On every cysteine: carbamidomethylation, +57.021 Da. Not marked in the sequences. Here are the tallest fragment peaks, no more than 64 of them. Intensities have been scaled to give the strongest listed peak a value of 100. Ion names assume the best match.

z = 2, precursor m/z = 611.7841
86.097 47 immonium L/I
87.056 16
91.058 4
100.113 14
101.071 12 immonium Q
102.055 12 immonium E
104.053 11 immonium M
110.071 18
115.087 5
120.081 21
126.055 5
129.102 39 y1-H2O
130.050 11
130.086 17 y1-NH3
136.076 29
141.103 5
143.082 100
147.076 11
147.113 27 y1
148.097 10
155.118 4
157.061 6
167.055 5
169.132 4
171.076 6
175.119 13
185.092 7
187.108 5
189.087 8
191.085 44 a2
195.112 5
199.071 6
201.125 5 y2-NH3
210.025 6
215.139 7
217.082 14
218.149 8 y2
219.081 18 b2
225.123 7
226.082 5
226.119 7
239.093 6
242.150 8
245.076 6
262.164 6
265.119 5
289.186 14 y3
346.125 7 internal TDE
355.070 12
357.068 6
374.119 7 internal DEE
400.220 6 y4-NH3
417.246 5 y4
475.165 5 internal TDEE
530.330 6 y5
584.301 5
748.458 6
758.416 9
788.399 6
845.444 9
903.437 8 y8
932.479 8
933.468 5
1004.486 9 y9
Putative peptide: SMTDEELQAAK
Posterior probability: 99%
PTMs: none; Calculated monoisotopic mass: 1221.5547 Da; Bond coverage: 7 of 10; From protein: CCZ1/INTU/HSP4 first Longin domain-containing protein (PF3D7_1107200, Q8IIT1); Organism: Plasmodium falciparum; Stretches of unproven order: S1-M2, D4-E6

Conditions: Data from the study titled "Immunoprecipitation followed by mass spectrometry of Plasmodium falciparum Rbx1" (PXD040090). The material is from Plasmodium falciparum 3D7. The sample: genotype: episomal PfRbx1-myc expression; treatment: Myc-Trap immunoprecipitation; extract: anti-Myc immunoprecipitate eluate. The proteins were cleaved with trypsin. Recorded with HCD fragmentation (instrument: Q Exactive HF).